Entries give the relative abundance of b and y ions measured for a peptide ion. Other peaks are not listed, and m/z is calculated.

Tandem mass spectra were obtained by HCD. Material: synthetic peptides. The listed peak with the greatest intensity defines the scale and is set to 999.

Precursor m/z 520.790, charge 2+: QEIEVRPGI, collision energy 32
peak 670.388 999 (y6)
peak 783.472 759 (y7)
peak 541.346 749 (y5)
peak 442.277 380 (y4)
peak 286.176 230 (y3)
peak 455.243 230 (b8++)
peak 258.108 190 (b2)
peak 912.515 130 (y8)
peak 132.102 70 (y1)
peak 392.240 40 (y7++)
peak 371.193 30 (b3)

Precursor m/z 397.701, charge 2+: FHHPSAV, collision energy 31
peak 422.194 999 (b3)
peak 285.135 529 (b2)
peak 118.086 430 (y1)
peak 303.643 310 (b5++)
peak 189.123 220 (y2)
peak 373.208 100 (y4)
peak 677.315 70 (b6)
peak 606.278 60 (b5)
peak 339.161 40 (b6++)
peak 276.155 30 (y3)

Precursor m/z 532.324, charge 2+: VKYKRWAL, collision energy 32
peak 836.478 999 (y6)
peak 482.790 390 (y7++)
peak 673.414 220 (y5)
peak 228.171 90 (b2)
peak 964.573 80 (y7)
peak 418.742 70 (y6++)
peak 545.319 70 (y4)
peak 466.777 60 (b7++)
peak 391.234 50 (b3)
peak 132.102 30 (y1)
peak 431.258 20 (b6++)
peak 675.430 20 (b5)

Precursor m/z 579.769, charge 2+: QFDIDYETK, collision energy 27
peak 655.293 999 (y5)
peak 883.404 529 (y7)
peak 540.266 370 (y4)
peak 248.160 320 (y2)
peak 768.377 240 (y6)
peak 147.113 100 (y1)
peak 377.203 100 (y3)
peak 1030.473 90 (y8)
peak 276.134 70 (b2)
peak 384.692 30 (y6++)
peak 391.161 30 (b3)
peak 442.206 20 (y7++)
peak 504.245 10 (b4)
peak 619.272 10 (b5)
peak 1012.426 10 (b8)

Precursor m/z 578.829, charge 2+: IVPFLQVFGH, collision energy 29
peak 472.753 999 (y8++)
peak 944.499 370 (y8)
peak 700.378 240 (y6)
peak 213.160 120 (b2)
peak 847.446 120 (y7)
peak 360.167 110 (y3)
peak 459.235 80 (y4)
peak 156.077 70 (y1)
peak 587.294 70 (y5)
peak 213.098 60 (y2)
peak 522.287 10 (y9++)

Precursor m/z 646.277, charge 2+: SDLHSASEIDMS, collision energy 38
peak 453.209 999 (b4)
peak 827.353 799 (b8)
peak 540.241 710 (b5)
peak 611.278 577 (b6)
peak 1055.464 500 (b10)
peak 237.090 466 (y2)
peak 698.310 400 (b7)
peak 106.050 311 (y1)
peak 940.437 166 (b9)
peak 203.066 78 (b2)
peak 414.180 67 (b8++)
peak 316.150 55 (b3)

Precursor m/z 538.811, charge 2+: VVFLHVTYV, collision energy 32
peak 199.144 999 (b2)
peak 878.477 769 (y7)
peak 596.355 669 (b5)
peak 281.150 609 (y2)
peak 118.086 589 (y1)
peak 796.472 569 (b7)
peak 695.424 460 (b6)
peak 618.325 450 (y5)
peak 346.213 180 (b3)
peak 977.545 180 (y8)
peak 731.409 170 (y6)
peak 959.535 160 (b8)
peak 459.297 60 (b4)
peak 481.266 50 (y4)
peak 398.739 30 (b7++)

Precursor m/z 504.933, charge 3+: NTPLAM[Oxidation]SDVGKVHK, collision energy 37
peak 568.357 999 (y5)
peak 216.098 895 (b2)
peak 284.172 895 (y2)
peak 649.350 874 (y12++)
peak 147.113 812 (y1)
peak 544.282 749 (y10++)
peak 869.484 728 (y8)
peak 667.425 666 (y6)
peak 600.824 500 (y11++)
peak 1087.556 479 (y10)
peak 383.240 354 (y3)
peak 782.452 291 (y7)
peak 508.763 270 (y9++)
peak 1016.519 270 (y9)
peak 334.216 250 (y6++)
peak 284.682 83 (y5++)
peak 435.246 62 (y8++)
peak 511.335 62 (y4)

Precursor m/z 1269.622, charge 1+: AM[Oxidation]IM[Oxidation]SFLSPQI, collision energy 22
peak 913.416 999 (b8)
peak 826.384 390 (b7)
peak 713.300 210 (b6)
peak 357.213 130 (y3)
peak 1138.527 110 (b10)
peak 444.245 100 (y4)
peak 479.199 70 (b4)
peak 566.231 60 (b5)
peak 791.430 50 (y7)
peak 704.398 40 (y6)
peak 938.465 30 (y8)
peak 1051.549 30 (y9)
peak 557.329 20 (y5)
peak 1010.469 20 (b9)
peak 332.164 10 (b3)

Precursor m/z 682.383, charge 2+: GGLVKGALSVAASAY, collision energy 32
peak 182.081 999 (y1)
peak 882.541 649 (b10)
peak 253.118 500 (y2)
peak 783.472 390 (b9)
peak 477.293 360 (b11++)
peak 953.578 280 (b11)
peak 441.774 260 (b10++)
peak 696.440 250 (b8)
peak 340.150 130 (y3)
peak 1024.615 110 (b12)
peak 512.811 80 (b12++)
peak 1111.647 70 (b13)
peak 228.134 60 (b3)
peak 583.356 60 (b7)
peak 327.203 50 (b4)
peak 392.240 50 (b9++)
peak 411.187 30 (y4)
peak 482.225 30 (y5)
peak 512.319 30 (b6)
peak 581.293 20 (y6)
peak 591.846 20 (b14++)
peak 1182.684 20 (b14)